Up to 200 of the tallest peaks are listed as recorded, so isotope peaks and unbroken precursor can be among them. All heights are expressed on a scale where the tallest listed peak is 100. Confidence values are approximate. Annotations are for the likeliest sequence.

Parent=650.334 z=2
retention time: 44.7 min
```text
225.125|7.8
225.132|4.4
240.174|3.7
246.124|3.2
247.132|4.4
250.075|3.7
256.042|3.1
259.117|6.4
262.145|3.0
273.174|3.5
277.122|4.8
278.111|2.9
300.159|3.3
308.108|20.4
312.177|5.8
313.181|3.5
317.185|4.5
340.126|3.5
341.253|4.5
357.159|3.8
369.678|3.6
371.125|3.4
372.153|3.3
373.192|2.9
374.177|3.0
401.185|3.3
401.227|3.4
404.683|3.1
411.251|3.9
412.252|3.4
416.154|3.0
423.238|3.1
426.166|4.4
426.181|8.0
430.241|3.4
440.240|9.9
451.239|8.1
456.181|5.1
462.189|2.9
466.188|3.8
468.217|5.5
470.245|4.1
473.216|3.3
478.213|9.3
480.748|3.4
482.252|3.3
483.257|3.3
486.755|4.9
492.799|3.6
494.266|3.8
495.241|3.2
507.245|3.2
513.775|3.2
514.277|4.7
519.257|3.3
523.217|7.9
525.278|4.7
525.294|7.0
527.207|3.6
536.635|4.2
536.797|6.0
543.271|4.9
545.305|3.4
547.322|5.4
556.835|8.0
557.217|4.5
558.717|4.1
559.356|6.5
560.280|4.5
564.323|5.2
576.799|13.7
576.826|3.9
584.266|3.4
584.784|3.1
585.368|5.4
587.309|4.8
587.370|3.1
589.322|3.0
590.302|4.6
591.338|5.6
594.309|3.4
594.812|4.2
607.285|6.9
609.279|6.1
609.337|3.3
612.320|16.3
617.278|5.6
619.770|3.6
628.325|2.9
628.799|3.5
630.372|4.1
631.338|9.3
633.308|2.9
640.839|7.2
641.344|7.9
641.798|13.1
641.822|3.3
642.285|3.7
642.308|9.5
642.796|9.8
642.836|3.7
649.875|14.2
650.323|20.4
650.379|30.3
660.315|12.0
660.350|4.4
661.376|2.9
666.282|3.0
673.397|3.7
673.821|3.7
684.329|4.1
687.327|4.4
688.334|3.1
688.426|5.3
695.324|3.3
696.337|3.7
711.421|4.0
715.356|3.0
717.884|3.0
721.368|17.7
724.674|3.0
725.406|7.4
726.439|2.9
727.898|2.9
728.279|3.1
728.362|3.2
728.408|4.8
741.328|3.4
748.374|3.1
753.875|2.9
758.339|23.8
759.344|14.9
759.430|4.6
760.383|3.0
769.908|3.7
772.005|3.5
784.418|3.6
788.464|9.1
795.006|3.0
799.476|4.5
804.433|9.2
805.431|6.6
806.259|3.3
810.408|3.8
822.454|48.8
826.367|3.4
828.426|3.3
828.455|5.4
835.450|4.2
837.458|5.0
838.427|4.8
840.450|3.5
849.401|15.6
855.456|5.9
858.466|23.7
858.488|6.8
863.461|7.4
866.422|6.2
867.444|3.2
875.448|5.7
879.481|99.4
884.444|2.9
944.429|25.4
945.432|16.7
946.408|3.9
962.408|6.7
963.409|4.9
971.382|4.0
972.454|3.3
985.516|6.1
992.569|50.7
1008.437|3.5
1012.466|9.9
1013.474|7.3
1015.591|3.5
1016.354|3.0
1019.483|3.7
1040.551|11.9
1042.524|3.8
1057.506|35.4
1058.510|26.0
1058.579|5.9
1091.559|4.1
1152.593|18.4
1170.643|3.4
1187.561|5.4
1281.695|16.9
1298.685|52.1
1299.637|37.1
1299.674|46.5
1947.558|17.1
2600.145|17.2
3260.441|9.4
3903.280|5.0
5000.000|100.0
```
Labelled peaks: b2 = 308.11, y2 = 312.18, y3 = 411.25, y8^2 = 440.24, b4 = 478.21, y4 = 525.29, y10^2 = 576.80, y5-H2O = 594.31, y5 = 612.32, p-NH3^2 = 641.82, y6 = 725.41, y7-H2O = 804.43, y7-H2O+i = 805.43, y7 = 822.45, y8 = 879.48, y9 = 992.57, y10 = 1152.59
Candidates, best first:
1. FC[+57.0215]LGPLSNVHR, probability 0.99
Modifications: carbamidomethylation on C2 | Elemental formula: C57H90N18O15S | Calculated monoisotopic mass: 1298.6554 Da | Intensity explained: 21% | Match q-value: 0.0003 | Observed mass: 1298.653 Da | Residues whose order the peaks leave open: H10-R11

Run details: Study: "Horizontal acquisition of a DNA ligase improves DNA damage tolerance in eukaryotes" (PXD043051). Sample origin: Adineta vaga. The sample: material: whole animal soluble protein extract. The protease here was trypsin. Which instrument? timsTOF Pro.